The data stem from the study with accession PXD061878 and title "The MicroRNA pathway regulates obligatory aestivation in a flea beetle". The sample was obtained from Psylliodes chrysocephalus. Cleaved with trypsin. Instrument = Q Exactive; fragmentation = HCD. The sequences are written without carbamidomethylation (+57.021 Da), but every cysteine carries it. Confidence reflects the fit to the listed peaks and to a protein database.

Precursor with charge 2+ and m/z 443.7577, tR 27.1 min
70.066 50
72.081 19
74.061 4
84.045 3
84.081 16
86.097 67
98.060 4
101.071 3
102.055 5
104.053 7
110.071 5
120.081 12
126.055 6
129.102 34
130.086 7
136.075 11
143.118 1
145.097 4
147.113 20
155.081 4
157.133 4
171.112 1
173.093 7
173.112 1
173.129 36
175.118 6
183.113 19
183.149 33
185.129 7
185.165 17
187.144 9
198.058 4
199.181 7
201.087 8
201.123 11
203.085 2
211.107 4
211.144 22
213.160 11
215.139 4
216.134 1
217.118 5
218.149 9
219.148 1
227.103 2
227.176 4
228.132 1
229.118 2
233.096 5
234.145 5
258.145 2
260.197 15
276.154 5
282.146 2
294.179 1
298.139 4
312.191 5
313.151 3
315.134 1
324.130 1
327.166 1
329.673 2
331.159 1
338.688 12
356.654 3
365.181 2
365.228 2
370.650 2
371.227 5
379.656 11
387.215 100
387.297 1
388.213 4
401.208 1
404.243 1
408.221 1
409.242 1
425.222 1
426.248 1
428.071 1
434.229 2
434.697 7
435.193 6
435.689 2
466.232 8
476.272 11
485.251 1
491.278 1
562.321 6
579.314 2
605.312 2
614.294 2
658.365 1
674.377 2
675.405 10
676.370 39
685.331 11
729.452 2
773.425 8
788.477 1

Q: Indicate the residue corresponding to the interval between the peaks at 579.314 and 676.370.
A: With a residue mass of 97.053, proline (P) matches the gap of 97.056.

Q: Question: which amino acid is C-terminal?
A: Lysine (K).

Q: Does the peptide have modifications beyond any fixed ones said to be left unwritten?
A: Nope.

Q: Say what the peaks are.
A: y1 +K = 147.11, y2 +S = 234.15, y3 +M = 365.18, y4 +T = 466.23, y5 +I = 579.31, y6 +P = 676.37, y6 2+ = 338.69, y7 +P = 773.43, y7 2+ = 387.22, b2 +IP = 211.14, y1-H2O = 129.10, y1-NH3 = 130.09, y2-H2O = 216.13, y2-NH3 = 217.12, y6-H2O = 658.37, a2 = 183.15, internal IT-CO = 187.14, internal IT = 215.14, internal TM = 233.10, internal PIT-H2O = 294.18, internal PIT = 312.19, internal PPIT = 409.24, P immonium = 70.07, T immonium = 74.06, K-NH3 immonium = 84.08, L/I immonium = 86.10, M immonium = 104.05

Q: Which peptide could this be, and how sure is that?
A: {"IPPITMSK": 0.99}

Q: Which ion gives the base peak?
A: m/z: 387.215 | Ion: y7 2+ | Description: the last 7 residues (PPITMSK), charge 2+

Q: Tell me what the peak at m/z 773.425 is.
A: Peak at m/z 773.425, assigned y7: the last 7 residues (PPITMSK), charge 1+.

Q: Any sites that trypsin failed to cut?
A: No missed sites.

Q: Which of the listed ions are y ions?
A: y1, y2, y3, y4, y5, y6 and y7.